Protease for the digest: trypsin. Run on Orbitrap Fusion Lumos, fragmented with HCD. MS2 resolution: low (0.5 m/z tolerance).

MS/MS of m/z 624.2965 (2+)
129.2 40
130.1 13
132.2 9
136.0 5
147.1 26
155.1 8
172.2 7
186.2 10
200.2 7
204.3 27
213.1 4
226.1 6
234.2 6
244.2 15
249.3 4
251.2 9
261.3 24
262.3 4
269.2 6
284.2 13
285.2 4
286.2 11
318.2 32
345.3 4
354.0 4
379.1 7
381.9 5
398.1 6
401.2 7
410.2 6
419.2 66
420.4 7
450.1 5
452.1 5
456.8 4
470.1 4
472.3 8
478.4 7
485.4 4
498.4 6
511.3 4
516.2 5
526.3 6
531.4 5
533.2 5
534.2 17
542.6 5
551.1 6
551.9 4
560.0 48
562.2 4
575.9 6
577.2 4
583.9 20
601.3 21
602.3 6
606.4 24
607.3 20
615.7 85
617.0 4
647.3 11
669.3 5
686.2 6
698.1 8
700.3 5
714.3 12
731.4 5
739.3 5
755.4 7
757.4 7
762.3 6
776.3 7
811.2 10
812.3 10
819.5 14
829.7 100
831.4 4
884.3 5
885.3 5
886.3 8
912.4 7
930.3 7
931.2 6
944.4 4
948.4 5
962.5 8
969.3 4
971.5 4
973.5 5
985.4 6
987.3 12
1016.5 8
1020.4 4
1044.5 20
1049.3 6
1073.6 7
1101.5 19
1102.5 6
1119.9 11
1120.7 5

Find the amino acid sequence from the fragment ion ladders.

The precursor at m/z 624.2965 with charge 2+ has a neutral mass of 1246.578 Da.

y series, C-terminal end first, starting from the mass of water plus a proton (19.018):
y1 147.1: +128.1 = K/Q
y2 204.3: +57.2 = G
y3 261.3: +57.0 = G
y4 318.2: +56.9 = G
y5 419.2: +101.0 = T
y6 534.2: +115.0 = D
y7 647.3: +113.1 = L/I
y8 776.3: +129.0 = E
y? 962.5: +186.2 = a gap that could be W, or A + D, or E + G, or S + V
MH+ minus the last y ion: 285.1 = a gap that could be E + R, or V + W

b series, read from the N-terminus, beginning at a proton (1.007):
b2 286.2: +285.2 = a gap that could be E + R, or V + W
b? 472.3: +186.1 = a gap that could be W, or A + D, or E + G, or S + V
b? 601.3: +129.0 = E
b? 714.3: +113.0 = L/I
b? 829.7: +115.4 = D
b? 930.3: +100.6 = T
b? 987.3: +57.0 = G
b? 1044.5: +57.2 = G
b? 1101.5: +57.0 = G
Step from the last b ion to MH+ less water: 128.1 = K/Q

From these steps alone: {285.2}{186.1}ELDTGGG(K/Q). Read L as L or I.

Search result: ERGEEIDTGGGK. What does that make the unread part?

- ER: calculated 285.144, observed 285.2
- GE: calculated 186.064, observed 186.1
The whole peptide comes to 1246.579 Da, against 1246.578 measured.

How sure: almost certain, 99%
Assignments: [(129.2, "y1-H2O"), (147.1, "y1"), (186.2, "y2-H2O"), (204.3, "y2"), (244.2, "y3-NH3"), (261.3, "y3"), (269.2, "b2-NH3"), (286.2, "b2"), (318.2, "y4"), (401.2, "y5-H2O"), (419.2, "y5"), (420.4, "y5 13C"), (472.3, "b4"), (516.2, "y6-H2O"), (534.2, "y6"), (560.0, "y11 2+"), (601.3, "b5"), (602.3, "b5 13C"), (615.7, "p-H2O 2+"), (647.3, "y7"), (714.3, "b6"), (776.3, "y8"), (811.2, "b7-H2O"), (812.3, "b7-NH3"), (829.7, "b7"), (912.4, "b8-H2O"), (930.3, "b8"), (944.4, "y10-H2O"), (962.5, "y10"), (987.3, "b9"), (1044.5, "b10"), (1101.5, "b11"), (1102.5, "b11 13C")]